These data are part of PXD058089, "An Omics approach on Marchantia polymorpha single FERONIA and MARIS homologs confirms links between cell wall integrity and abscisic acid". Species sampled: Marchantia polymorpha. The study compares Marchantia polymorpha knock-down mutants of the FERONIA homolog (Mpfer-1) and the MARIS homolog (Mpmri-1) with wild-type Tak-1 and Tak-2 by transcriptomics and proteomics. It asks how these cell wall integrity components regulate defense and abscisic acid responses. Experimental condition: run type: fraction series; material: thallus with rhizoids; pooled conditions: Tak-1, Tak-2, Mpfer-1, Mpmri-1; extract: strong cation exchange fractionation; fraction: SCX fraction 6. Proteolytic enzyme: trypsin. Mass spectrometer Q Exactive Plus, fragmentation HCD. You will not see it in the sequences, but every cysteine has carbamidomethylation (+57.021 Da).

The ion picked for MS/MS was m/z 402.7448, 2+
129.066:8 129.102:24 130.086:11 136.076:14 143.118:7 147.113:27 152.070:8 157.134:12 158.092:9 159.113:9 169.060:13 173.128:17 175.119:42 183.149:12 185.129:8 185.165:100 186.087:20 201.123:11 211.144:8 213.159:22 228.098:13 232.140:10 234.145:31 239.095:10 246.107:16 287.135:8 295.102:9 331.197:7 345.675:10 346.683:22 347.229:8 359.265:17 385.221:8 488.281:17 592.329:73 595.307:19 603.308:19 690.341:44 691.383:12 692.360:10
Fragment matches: 147.113: y1 +K; 234.145: y2 +S; 347.229: y3 +I; 592.329: y6 +SSA; 213.159: b2 +LV; 129.102: y1-H2O; 130.086: y1-NH3; 201.123: y4-NH3^2; 185.165: a2; 228.098: int. SSA-H2O; 246.107: int. SSA
First choice: LVSSAISK (leaning, 70%); else IVGSTLSK (doubtful, 20%)
The evidence is split between these peptides.
Neutral mass: 803.475 Da